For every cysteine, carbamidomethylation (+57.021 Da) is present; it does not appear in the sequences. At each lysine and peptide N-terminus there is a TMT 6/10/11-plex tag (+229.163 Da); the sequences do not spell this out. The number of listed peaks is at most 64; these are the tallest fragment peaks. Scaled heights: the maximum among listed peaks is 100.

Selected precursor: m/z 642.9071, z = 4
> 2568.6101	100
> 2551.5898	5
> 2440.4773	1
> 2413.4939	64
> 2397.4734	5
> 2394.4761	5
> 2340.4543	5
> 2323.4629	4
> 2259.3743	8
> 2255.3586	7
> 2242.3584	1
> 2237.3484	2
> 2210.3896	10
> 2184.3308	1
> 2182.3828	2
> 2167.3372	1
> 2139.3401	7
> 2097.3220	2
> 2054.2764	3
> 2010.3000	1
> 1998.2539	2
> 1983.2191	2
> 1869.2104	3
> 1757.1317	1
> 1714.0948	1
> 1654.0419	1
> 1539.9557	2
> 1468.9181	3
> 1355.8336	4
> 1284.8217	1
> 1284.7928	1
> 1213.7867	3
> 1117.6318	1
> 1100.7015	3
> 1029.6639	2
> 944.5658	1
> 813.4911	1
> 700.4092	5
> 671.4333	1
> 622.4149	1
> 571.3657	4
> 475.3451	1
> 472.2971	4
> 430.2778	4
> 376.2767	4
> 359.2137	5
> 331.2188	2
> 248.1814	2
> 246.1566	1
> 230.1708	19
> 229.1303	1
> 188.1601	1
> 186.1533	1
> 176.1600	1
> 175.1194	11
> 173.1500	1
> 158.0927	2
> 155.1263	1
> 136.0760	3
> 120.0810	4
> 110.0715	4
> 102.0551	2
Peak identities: 175.12 y1+ +R | 246.16 y2+ +A | 430.28 y4+ +AL | 1029.66 y7+ +LKE | 1100.70 y8+ +A | 1213.79 y9+ +L | 1284.82 y10+ +A | 1869.21 y13+ +LNK | 1998.25 y14+ +E | 2097.32 y15+ +V | 359.21 b1+ +E | 472.30 b2+ +L | 571.37 b3+ +V | 700.41 b4+ +E | 813.49 b5+ +L | 1284.79 b7+ +NK | 1355.83 b8+ +A | 1468.92 b9+ +L | 1539.96 b10+ +A | 2010.30 b12+ +LK | 2139.34 b13+ +E | 2210.39 b14+ +A | 2323.46 b15+ +L | 158.09 y1-NH3+ | 229.13 y2-NH3+ | 331.22 a1+ | 2182.38 a14+ | 2568.61 parent+ | 671.43 int ALKE | 102.06 imm(E) | 230.17 whole tag
Candidate: ELVELNKALALKEALAR, probability 99%
Modifications: only the fixed ones
Elemental formula: C108[13C]12H209N26[15N]3O31
Monoisotopic mass: 2567.5983 Da
Bond coverage: 14 of 16
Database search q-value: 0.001
Protein: Chromosome-associated kinesin KIF4A (KIF4A, O95239)
Measured neutral mass: 2567.599 Da

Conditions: The sample was taken from Homo sapiens. Experimental condition: strain: iPSC line with NKX2-1 GFP and SFTPC tdTomato reporters; material: iPSC-derived alveolar epithelial type 2 cells; genotype: doxycycline-inducible KRAS G12D in AAVS1; extract: whole proteome; tmt mix: doxycycline vs vehicle. The digesting enzyme was trypsin. Spectra were acquired on Q Exactive HF-X. Where isotope peaks gave a fragment's charge, it was converted to its singly charged m/z.